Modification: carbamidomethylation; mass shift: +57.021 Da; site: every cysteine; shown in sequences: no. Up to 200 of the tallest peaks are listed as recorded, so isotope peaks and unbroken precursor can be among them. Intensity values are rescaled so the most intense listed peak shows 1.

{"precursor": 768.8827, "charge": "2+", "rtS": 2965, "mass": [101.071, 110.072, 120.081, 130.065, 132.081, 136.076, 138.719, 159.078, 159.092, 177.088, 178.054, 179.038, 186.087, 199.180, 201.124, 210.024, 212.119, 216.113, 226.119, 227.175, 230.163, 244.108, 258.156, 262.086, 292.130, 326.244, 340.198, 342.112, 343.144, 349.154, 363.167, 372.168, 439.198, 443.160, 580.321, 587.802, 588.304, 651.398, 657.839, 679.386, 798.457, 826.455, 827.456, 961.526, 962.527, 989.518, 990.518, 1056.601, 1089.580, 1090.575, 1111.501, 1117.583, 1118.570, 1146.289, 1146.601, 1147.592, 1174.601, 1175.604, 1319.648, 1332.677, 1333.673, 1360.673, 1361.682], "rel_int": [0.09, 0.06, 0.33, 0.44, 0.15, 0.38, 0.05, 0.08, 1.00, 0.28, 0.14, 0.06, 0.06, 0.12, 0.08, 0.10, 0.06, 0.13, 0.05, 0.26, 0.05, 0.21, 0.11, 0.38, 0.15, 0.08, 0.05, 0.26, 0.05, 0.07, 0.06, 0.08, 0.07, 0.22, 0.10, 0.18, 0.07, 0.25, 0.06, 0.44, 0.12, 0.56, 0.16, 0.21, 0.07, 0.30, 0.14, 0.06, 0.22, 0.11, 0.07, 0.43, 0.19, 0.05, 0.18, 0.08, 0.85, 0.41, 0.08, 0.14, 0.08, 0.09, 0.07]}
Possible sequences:
#1 RTPPAGVFYQGWSA, probability 99%
Modifications: none
Calculated monoisotopic mass: 1535.7521 Da
Precursor error: -0.8 ppm
Share of listed intensity explained: 72%
Cleavages seen: 8 of 13
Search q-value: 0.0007
Neutral mass: 1535.751 Da
Termini: one end was not made by the enzyme
Residues the ladder does not order: R1-T2, P3-G6, S13-A14
Ions assigned:
  101.071 imm. Q
  120.081 imm. F
  136.076 imm. Y
  159.078 y2-H2O
  159.092 imm. W
  177.088 y2
  186.087 int. QG
  216.113 int. GW-CO
  226.119 int. PAG
  230.163 a2
  244.108 int. GW
  258.156 b2
  292.130 int. YQ
  340.198 b7^2
  363.167 y3
  372.168 int. QGW
  439.198 int. FYQ
  580.321 b6
  587.802 b11^2
  588.304 b11^2 isotope
  651.398 a7
  679.386 b7
  798.457 a8
  826.455 b8
  827.456 b8 isotope
  961.526 a9
  962.527 a9 isotope
  989.518 b9
  990.518 b9 isotope
  1089.580 a10
  1090.575 a10 isotope
  1117.583 b10
  1146.601 a11
  1174.601 b11
  1175.604 b11 isotope
  1332.677 a12
  1333.673 a12 isotope
  1360.673 b12
  1361.682 b12 isotope

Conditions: Digestion enzyme: trypsin. These are HCD spectra acquired on Q Exactive.